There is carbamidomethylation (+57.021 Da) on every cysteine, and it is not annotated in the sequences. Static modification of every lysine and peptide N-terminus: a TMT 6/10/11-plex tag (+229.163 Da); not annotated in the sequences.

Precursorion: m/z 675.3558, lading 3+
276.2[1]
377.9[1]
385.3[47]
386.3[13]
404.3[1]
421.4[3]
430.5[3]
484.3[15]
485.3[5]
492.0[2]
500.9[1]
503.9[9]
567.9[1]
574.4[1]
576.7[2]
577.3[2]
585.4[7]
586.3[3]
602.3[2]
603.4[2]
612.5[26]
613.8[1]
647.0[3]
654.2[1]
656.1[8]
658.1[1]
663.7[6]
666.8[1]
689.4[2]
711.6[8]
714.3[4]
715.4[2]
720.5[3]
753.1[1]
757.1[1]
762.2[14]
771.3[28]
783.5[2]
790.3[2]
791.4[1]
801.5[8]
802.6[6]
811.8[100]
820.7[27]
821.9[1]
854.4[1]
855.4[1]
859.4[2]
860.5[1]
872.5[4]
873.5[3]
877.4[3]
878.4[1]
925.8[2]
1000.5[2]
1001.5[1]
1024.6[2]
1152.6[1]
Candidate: SSPTSTSFQASETVPLR [almost certain, 99%]
Theoretical neutral mass: 2023.0425 Da
Precursor error: +1.5 ppm
Cleavages seen: 8 of 16
Precursor neutral mass: 2023.046 Da
Residues whose order the peaks leave open: S1-S7, P15-R17
Peak annotations: y3 385.3, y3+i 386.3, y4 484.3, y4+i 485.3, b8-H2O²⁺ 503.9, b9²⁺ 576.7, y5 585.4, y5+i 586.3, b10-H2O²⁺ 603.4, b10²⁺ 612.5, b11-H2O²⁺ 647.0, b11²⁺ 656.1, y6 714.3, y6+i 715.4, b12²⁺ 720.5, y14²⁺ or b13-H2O²⁺ 762.2, b13²⁺ 771.3, y7 801.5, b14-H2O²⁺ 811.8, b14²⁺ 820.7, b7-H2O 859.4, b7-H2O+i 860.5, y8 872.5, y8+i 873.5, b7 877.4, b7+i 878.4, b8 1024.6, b9 1152.6

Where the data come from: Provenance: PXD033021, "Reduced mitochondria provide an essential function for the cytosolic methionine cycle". Source species: Paratrimastix pyriformis. Sample conditions: material: cells; tmt channels: differential centrifugation subcellular fractions (LOPIT). The peptides result from digestion with trypsin. MS/MS on Orbitrap Fusion, fragmentation by CID. Fragment m/z values are accurate only to about 0.5.